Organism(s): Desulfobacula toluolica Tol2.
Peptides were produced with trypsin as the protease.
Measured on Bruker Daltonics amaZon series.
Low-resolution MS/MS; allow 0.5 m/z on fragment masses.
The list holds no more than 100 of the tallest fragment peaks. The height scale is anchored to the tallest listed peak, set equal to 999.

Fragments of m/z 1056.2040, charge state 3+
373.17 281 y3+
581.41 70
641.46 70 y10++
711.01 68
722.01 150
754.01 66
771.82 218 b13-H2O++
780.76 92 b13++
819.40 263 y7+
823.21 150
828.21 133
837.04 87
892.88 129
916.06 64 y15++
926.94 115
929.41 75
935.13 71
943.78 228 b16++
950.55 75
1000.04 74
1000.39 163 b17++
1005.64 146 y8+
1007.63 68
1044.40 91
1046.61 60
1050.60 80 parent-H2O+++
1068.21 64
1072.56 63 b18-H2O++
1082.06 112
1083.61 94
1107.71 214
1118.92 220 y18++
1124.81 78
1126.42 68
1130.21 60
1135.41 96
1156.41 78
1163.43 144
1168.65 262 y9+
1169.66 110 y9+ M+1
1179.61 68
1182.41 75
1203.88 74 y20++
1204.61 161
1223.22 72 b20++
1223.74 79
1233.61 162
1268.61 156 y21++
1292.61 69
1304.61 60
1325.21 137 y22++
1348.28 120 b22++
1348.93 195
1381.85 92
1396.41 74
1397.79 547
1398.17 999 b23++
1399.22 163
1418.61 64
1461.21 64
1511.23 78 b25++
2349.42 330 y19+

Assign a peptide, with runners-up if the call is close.
FEEILEGIEEFSHILVLYWPHLVPEK
Estimated confidence: confident, 99%

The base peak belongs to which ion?
The peak at m/z 1398.17 is assigned to b23++, which represents the first 23 residues (FEEILEGIEEFSHILVLYWPHLV), charge 2+.